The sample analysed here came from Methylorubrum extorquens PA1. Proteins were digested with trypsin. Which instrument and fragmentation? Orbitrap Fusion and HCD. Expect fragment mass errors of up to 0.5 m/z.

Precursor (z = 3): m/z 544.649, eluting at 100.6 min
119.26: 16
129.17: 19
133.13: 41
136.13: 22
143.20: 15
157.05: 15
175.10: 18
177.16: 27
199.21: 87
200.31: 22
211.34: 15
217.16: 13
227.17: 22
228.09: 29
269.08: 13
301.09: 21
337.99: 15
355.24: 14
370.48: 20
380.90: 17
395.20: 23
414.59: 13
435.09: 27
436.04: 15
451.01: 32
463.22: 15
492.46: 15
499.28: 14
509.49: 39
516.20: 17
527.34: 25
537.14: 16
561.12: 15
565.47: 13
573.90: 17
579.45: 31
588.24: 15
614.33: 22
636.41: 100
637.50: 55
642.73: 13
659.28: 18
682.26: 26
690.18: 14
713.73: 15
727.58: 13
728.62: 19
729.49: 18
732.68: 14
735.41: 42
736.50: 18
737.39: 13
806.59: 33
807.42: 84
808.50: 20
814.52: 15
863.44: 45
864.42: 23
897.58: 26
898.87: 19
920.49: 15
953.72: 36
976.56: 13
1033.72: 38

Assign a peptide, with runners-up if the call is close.
MLGIGAAIVAVGALGYR
ID confidence: 99%

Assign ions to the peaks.
175.10 is y_1, 395.20 is y_3, 579.45 is y_5, 636.41 is y_6, 735.41 is y_7, 806.59 is y_8, 614.33 is b_7, 727.58 is b_8, 897.58 is b_10, 527.34 is b_12²⁺, 227.17 is b_2-H2O, 217.16 is a_2, 136.13 is immonium Y, 637.50 is y_6 13C, 736.50 is y_7 13C

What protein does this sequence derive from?
S49 family peptidase (BK022_08455, A0A1S1P7E6), residues 23 to 39 (shared; other genes: 1).